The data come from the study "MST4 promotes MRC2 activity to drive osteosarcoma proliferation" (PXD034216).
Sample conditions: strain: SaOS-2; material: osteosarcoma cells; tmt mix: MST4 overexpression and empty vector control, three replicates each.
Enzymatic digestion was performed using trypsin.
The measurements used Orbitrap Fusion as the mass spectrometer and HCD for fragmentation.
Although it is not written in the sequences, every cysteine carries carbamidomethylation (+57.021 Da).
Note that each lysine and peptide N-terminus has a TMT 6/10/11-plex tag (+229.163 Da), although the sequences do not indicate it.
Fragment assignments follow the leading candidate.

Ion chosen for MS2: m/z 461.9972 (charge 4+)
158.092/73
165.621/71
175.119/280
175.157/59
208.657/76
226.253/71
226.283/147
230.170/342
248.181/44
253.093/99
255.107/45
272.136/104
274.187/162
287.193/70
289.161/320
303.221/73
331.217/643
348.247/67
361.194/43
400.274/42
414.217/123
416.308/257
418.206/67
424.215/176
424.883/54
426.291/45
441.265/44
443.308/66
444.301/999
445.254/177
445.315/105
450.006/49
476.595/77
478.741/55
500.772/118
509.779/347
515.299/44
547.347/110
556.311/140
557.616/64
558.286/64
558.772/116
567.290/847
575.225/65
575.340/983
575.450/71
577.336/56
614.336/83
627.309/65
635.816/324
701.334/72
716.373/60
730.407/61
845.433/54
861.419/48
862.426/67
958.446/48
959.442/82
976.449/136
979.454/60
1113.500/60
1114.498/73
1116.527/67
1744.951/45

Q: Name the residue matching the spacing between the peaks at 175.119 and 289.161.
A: They sit 114.042 apart, and that matches asparagine (N) (residue mass 114.043).

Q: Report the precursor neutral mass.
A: First m/z − 1.00728, then × 4: 1843.960 Da.

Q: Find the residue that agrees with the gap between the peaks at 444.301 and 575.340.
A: The step is 131.039; methionine (M) has residue mass 131.040 and matches it.

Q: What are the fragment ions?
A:
175.119	y1
289.161	y2
418.206	y3
445.254	y5^2+
509.779	y6^2+
567.290	y7^2+
635.816	y8^2+
424.215	y8^3+
701.334	y9^2+
331.217	b1
444.301	b2
575.340	b3
414.217	b5^2+
478.741	b6^2+
476.595	b8^3+
158.092	y1-NH3
272.136	y2-NH3
500.772	y6-H2O^2+
558.286	y7-H2O^2+
558.772	y7-NH3^2+
627.309	y8-NH3^2+
426.291	b2-H2O
303.221	a1
416.308	a2
547.347	a3
253.093	int HD
716.373	int DENK
230.170	cleaved tag

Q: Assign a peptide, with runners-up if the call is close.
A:
* TIMHDENKENR 99%

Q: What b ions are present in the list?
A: b1, b2, b3, b5, b6 and b8.

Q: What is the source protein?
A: Dedicator of cytokinesis protein 1 (DOCK1, Q14185), residues 1186 to 1196.